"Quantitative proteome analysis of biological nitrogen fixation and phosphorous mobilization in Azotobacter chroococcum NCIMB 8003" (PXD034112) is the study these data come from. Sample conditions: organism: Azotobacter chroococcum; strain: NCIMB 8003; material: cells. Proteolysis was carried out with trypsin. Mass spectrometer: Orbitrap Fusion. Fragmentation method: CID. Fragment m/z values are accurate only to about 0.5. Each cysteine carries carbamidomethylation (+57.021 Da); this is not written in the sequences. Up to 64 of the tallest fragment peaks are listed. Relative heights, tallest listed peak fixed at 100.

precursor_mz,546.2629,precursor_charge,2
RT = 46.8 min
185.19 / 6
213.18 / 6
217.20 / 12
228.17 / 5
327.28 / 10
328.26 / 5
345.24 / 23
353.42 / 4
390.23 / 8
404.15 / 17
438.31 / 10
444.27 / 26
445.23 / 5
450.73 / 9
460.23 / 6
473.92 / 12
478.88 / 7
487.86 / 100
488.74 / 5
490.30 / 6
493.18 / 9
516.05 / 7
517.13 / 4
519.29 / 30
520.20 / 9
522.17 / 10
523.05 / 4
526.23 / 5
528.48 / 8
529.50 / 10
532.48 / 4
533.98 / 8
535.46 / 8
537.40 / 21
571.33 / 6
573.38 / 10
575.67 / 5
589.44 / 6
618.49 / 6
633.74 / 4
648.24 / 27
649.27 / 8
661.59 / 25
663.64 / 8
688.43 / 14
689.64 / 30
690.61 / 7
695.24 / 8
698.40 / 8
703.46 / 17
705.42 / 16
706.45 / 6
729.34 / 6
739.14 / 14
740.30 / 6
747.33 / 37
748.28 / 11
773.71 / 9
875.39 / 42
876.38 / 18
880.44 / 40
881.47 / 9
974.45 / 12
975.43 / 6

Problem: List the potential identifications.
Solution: {"GM(+15.99)QADEVQVV": "near certain, 99%"}

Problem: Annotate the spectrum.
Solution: 217.20 [y2], 327.28 [y3-H2O], 345.24 [y3], 404.15 [b4], 444.27 [y4], 445.23 [y4 isotope], 519.29 [b5], 520.20 [b5 isotope], 537.40 [precursor-H2O 2+], 573.38 [y5], 648.24 [b6], 649.27 [b6 isotope], 688.43 [y6], 729.34 [b7-H2O], 747.33 [b7], 748.28 [b7 isotope], 875.39 [b8], 876.38 [b8 isotope], 974.45 [b9], 975.43 [b9 isotope]

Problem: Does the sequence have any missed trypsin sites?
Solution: Zero missed sites.